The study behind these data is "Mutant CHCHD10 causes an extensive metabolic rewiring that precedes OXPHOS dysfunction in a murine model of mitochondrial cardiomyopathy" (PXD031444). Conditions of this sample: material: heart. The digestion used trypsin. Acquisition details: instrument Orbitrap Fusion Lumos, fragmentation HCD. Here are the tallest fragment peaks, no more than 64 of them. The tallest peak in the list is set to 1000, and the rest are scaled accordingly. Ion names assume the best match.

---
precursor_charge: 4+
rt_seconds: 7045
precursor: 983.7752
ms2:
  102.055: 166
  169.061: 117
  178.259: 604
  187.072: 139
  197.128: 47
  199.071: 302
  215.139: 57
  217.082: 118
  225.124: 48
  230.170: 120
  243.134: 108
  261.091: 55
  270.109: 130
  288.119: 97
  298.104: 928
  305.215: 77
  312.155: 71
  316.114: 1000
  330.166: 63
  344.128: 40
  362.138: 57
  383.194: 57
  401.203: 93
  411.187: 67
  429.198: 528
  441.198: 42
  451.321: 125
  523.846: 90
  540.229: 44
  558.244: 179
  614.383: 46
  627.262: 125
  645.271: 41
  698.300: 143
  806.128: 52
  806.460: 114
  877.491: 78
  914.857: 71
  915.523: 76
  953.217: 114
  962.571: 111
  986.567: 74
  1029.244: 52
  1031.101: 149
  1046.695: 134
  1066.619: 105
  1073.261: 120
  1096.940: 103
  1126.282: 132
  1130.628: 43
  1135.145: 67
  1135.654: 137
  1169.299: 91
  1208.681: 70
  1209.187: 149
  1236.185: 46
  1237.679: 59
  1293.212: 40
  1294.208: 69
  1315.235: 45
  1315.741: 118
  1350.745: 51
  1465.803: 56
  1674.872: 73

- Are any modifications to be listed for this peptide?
  Yes, modified as follows: acetylation on the N-terminus, a TMTpro tag on K21, a TMTpro tag on K25 and a TMTpro tag on K27.

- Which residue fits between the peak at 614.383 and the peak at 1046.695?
  Observed 432.312, residue mass 432.302, matched to lysine (K) with a TMTpro tag.

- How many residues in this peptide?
  27 residues.

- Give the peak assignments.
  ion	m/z
y1	451.321
y2	614.383
y3	1046.695
y3(2+)	523.846
y9(2+)	962.571
y10(2+)	1031.101
y11(2+)	1066.619
y12(2+)	1135.145
y13(2+)	1208.681
y13(3+)	806.128
y15(2+)	1315.235
y16(3+)	914.857
y19(3+)	1029.244
b2	187.072
b3	316.114
b4	429.198
b5	558.244
b6	645.271
b2-H2O	169.061
b3-H2O	298.104
b4-H2O	411.187
b5-H2O	540.229
b6-H2O	627.262
b7-H2O	698.300
a3	288.119
a4	401.203
internal TL-H2O	197.128
internal SE-H2O	199.071
internal TL	215.139
internal SE	217.082
internal EL-H2O	225.124
internal EL	243.134
internal ME	261.091
internal SEL-H2O	312.155
internal SEL	330.166
internal MET-H2O	344.128
internal MET	362.138
imm(E)	102.055
tag ion	305.215
y13(3+)+i	806.460
y12(2+)+i	1135.654
y13(2+)+i	1209.187
y15(2+)+i	1315.741

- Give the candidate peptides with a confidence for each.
  [+42.0106]-GSELESAMETLINVFHAHSGK[+304.2071]EGDK[+304.2071]YK[+304.2071]
Confidence: 0.99